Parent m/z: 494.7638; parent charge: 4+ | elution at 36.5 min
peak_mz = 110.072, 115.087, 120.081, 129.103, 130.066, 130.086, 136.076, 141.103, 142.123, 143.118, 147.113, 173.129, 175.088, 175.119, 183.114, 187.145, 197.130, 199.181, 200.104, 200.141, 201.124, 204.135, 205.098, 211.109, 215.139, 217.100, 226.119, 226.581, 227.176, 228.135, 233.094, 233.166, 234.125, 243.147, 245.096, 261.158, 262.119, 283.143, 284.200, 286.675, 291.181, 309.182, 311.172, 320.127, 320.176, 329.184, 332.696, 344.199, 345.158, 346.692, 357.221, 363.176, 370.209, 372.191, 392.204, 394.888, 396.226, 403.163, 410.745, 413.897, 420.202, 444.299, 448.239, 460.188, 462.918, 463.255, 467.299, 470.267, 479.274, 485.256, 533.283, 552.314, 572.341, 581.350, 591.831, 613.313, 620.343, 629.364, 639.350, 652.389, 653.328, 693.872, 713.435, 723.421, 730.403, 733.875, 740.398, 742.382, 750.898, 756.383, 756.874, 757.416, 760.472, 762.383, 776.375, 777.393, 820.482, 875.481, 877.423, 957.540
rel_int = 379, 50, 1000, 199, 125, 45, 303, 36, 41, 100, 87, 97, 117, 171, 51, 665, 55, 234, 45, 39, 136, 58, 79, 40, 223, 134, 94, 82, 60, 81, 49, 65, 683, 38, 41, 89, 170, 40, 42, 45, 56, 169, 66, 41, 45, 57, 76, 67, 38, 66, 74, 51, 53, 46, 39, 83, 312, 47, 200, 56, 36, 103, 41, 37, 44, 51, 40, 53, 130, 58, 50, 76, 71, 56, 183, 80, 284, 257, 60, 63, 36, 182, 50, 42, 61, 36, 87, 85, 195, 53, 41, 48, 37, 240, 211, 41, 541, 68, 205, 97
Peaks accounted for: imm(H) at 110.072 | imm(F) at 120.081 | y1 at 175.119 | TL-CO internal at 187.145 | TL-H2O internal at 197.130 | LN-CO internal at 200.141 | FG internal at 205.098 | TL internal at 215.139 | PQ internal at 226.119 | LN internal at 228.135 | a2 at 234.125 | b2-NH3 at 245.096 | b2 at 262.119 | GPQ internal at 283.143 | y5^2 at 291.181 | TLN-H2O internal at 311.172 | TLN internal at 329.184 | b3-H2O at 345.158 | PQH internal at 363.176 | y11^3 at 394.888 | y8^2 at 410.745 | y12^3 at 413.897 | GPQH internal at 420.202 | y4 at 444.299 | y13^3 at 462.918 | y13^3 isotope at 463.255 | y9^2 at 479.274 | PAAHGV internal at 533.283 | y5 at 581.350 | y11^2 at 591.831 | y12^2 at 620.343 | y6 at 652.389 | y13^2 at 693.872 | y7 at 723.421 | y14-NH3^2 at 742.382 | y14^2 at 750.898 | b7-H2O at 776.375 | y8 at 820.482 | y9 at 957.540
Candidate: NFTLNFGPQHPAAHGVLR
Certainty: confident
Modifications: none
Molecular formula: C90H134N28O23
Intensity explained: 56%
Bond coverage: 12 of 17
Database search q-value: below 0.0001

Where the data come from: Organism of origin: Arabidopsis thaliana. Recorded for this sample: strain: Col-0; genotype: wild type; treatment: 15N metabolic labelling. Protease for the digest: trypsin. Fragmentation was carried out by HCD, with Orbitrap Exploris 240 as the instrument.